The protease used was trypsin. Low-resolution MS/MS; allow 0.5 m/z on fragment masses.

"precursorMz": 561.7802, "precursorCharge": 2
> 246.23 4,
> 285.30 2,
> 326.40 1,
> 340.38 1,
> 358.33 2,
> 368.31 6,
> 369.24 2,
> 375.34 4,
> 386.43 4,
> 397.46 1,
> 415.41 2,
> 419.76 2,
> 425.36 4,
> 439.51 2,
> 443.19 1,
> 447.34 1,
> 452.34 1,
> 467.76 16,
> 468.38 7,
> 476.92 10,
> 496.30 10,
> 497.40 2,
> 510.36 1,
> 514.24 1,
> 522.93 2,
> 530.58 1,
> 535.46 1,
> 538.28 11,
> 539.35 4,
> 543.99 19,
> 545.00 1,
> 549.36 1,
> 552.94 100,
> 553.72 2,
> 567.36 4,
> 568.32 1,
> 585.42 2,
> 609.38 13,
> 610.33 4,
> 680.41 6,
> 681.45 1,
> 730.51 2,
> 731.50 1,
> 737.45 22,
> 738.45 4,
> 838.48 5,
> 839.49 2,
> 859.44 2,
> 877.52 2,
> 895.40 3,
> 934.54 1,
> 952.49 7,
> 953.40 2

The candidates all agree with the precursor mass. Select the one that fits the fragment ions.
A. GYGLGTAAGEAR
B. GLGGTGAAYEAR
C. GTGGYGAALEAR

The answer is B, GLGGTGAAYEAR. Totals of matched b and y ions: 4 for A, 19 for B and 4 for C.

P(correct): 0.99
Marked peaks: precursor-H2O++ = 552.94; y7+ = 737.45; y10-H2O++ = 467.76; y5+ = 609.38; y4+ = 538.28; y10++ = 476.92; b7-H2O+ = 496.30; y10+ = 952.49; b5-H2O+ = 368.31; y6+ = 680.41; y8+ = 838.48; y7+ isotope = 738.45; y2+ = 246.23; b6-H2O+ = 425.36; y3+ = 375.34; y4+ isotope = 539.35; b8-H2O+ = 567.36; y5+ isotope = 610.33; y9+ = 895.40; b9-H2O+ = 730.51; y10+ isotope = 953.40; b7-H2O+ isotope = 497.40; b4+ = 285.30; b10-H2O+ = 859.44; y8+ isotope = 839.49; b5-H2O+ isotope = 369.24; y6+ isotope = 681.45; b8-H2O+ isotope = 568.32; b9-H2O+ isotope = 731.50